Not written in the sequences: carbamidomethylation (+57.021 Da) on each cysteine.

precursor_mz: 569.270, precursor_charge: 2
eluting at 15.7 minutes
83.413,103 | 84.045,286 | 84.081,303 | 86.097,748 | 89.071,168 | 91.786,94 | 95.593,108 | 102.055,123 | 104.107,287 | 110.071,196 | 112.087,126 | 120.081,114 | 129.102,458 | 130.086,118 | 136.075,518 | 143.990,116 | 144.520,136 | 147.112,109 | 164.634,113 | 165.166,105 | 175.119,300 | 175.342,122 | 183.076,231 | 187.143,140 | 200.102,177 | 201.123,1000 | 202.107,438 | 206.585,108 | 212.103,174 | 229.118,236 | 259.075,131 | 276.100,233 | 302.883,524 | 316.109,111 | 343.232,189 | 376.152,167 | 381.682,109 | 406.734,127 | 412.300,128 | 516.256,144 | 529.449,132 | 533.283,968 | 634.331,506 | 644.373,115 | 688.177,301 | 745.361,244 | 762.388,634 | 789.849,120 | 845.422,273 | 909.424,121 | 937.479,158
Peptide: DLM[+15.9949]QTPNFR
Estimated confidence: confident
Formula: C48H76N14O16S
Monoisotopic mass: 1136.5284 Da
Matched intensity: 49%
Bonds covered: 5 of 8
From protein: Glycerol-3-phosphate dehydrogenase [NAD(+)], cytoplasmic (Gpd1, P13707)
Position in protein: 179-187
Protein's organism: Mus musculus
Order taken from the database: D1-L2, P6-F8
Fragment annotation:
| m/z | ion |
|---|---|
| 175.119 | y1 |
| 533.283 | y4 |
| 634.331 | y5 |
| 762.388 | y6 |
| 909.424 | y7 |
| 229.118 | b2 |
| 376.152 | b3 |
| 516.256 | y4-NH3 |
| 745.361 | y6-NH3 |
| 845.422 | y7-CH4SO |
| 201.123 | a2 |
| 212.103 | int(PN) |
| 276.100 | int(M[+15.9949]Q) |
| 84.045 | imm(Q-NH3) |
| 86.097 | imm(L/I) |
| 112.087 | imm(R-NH3) |
| 120.081 | imm(F) |

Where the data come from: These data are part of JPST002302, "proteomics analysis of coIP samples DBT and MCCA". The sample was prepared from Mus musculus. Sample details: genotype: wild type; treatment: IgG control pull-down. Digestion of the proteins employed trypsin. The peptide ions were fragmented by HCD; the mass spectrometer was Q Exactive.